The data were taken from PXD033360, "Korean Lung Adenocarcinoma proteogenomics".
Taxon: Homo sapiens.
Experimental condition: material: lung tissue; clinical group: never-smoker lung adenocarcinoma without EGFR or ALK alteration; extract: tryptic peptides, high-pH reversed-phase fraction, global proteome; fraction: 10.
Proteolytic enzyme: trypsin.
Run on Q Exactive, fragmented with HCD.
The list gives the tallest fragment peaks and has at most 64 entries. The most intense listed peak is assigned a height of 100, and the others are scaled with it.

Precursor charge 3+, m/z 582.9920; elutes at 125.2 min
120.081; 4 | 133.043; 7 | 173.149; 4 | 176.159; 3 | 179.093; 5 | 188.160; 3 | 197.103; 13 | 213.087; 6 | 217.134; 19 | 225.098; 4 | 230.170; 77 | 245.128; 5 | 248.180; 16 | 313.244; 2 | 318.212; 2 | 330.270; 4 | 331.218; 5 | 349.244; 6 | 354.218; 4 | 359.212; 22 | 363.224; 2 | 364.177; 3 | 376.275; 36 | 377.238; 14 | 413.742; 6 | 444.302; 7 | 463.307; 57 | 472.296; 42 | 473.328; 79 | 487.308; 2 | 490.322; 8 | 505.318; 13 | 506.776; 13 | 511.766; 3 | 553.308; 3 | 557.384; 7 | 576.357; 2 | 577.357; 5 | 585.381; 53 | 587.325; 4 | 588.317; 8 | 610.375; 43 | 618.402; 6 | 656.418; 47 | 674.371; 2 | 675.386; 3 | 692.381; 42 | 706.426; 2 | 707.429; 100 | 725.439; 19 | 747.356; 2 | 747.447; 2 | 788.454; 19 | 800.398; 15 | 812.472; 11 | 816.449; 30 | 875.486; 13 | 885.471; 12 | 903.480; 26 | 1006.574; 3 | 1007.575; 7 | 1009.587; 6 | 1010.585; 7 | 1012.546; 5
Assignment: (tmt)-ELLAC(cam)SHPFSK(tmt)
Confidence: secure
Alternative assignments: none in contention
Mods: a TMT 6/10/11-plex tag on the N-terminus, carbamidomethylation on C5 and a TMT 6/10/11-plex tag on K11
Formula: C73[13C]8H129N17[15N]2O21S
Monoisotopic mass: 1745.9540 Da
Mass error: +0.1 ppm
Explained intensity: 66%
Bond coverage: 10 of 10
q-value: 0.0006
Protein: Beta-adrenergic receptor kinase 1 (GRK2, P25098)
Neutral mass: 1745.954 Da
Residues whose order the peaks leave open: none
Assigned peaks:
120.081 → F immonium
133.043 → C(cam) immonium
197.103 → int. SH-CO
217.134 → int. PF-CO
225.098 → int. SH
230.170 → whole tag
245.128 → int. PF
331.218 → a1
354.218 → y4(2+)
359.212 → b1
376.275 → y1
413.742 → y5-H2O(2+)
444.302 → a2
463.307 → y2
472.296 → b2
511.766 → b7-H2O(2+)
557.384 → a3
585.381 → b3
610.375 → y3
656.418 → b4
707.429 → y4
788.454 → a5
816.449 → b5
875.486 → a6
885.471 → b6-H2O
903.480 → b6